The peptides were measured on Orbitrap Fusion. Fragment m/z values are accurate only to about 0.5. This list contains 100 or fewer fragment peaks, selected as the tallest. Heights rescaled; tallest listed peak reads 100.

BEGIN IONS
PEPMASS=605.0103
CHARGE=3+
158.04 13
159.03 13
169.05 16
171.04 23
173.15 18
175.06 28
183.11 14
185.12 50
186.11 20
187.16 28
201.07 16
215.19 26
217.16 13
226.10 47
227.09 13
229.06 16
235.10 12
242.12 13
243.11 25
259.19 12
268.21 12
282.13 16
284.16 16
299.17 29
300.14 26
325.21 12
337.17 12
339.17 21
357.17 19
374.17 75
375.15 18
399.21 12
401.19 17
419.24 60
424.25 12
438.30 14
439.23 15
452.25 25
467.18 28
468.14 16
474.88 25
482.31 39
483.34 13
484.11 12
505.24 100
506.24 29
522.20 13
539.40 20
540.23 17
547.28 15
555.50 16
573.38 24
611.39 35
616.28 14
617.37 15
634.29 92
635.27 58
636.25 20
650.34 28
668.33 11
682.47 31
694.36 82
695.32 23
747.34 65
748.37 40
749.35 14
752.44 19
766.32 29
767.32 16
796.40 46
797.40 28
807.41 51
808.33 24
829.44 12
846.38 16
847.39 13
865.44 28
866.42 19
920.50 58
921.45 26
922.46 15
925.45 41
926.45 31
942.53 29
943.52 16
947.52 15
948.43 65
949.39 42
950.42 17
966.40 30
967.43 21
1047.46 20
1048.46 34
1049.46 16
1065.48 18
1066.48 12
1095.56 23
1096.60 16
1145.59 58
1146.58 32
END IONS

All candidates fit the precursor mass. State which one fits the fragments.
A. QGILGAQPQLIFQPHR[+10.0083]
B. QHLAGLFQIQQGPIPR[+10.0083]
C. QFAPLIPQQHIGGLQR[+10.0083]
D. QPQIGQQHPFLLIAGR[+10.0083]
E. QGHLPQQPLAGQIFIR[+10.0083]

QGILGAQPQLIFQPHR[+10.0083], candidate A.

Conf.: firm, 99%
Marked peaks:
634.29	b12^2
694.36	y5
374.17	b8-H2O^2
419.24	y3
1145.59	y9
920.50	y7
807.41	y6
185.12	y1
1048.46	y8
1146.58	y9 13C
299.17	b3
650.34	b7-H2O
921.45	y7 13C
452.25	b5-NH3
808.33	y6 13C
573.38	y9^2
695.32	y5 13C
401.19	y3-H2O
169.05	b2-NH3
282.13	b3-NH3
1049.46	y8 13C
547.28	y4
158.04	a2
668.33	b7